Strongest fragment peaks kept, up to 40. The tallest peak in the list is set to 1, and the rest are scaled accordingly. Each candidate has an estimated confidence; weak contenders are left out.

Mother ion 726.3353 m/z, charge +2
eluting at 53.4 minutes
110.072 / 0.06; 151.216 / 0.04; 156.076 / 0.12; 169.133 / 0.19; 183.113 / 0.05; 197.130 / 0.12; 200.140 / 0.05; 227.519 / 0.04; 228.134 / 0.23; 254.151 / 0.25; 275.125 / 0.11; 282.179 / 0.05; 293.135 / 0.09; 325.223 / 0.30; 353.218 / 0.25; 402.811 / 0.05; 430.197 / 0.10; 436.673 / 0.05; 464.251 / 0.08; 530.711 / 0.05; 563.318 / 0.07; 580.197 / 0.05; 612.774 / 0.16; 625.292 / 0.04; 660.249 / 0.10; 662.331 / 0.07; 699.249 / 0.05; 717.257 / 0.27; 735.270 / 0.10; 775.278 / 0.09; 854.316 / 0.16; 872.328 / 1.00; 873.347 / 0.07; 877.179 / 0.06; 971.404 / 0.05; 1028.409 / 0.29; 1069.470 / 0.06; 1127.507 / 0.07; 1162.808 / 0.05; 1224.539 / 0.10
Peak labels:
y7	872.328
y9	1028.409
internal-PN(+0.98)DDHH	717.257
internal-PVG	254.151
internal-PVGV	353.218
b2	228.134
internal-PV-28	169.133
y7-18	854.316
y11^2+	612.774
y1	156.076
internal-PV	197.130
y2-18	275.125
y11	1224.539
y3	430.197
y5	660.249
y6	775.278
y2	293.135
b5-17	464.251
b6-17	563.318
y10	1127.507
imm. H	110.072
internal-PN(+0.98)DDH	580.197
y7^2+	436.673
y8	971.404
a2	200.140
Candidate: LNPVGVPN(+0.98)DDHHH
ID confidence: very strong
Modifications: deamidation on N8
Backbone bonds with an ion: 10 of 12
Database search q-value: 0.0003
Taxon: Saccharomyces cerevisiae
Order not shown by the fragments: L1-N2

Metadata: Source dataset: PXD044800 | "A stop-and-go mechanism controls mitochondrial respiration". This sample is of Saccharomyces cerevisiae origin. Sample details: material: mitochondria. Enzyme used for proteolysis: trypsin. The instrument was Orbitrap Exploris 480.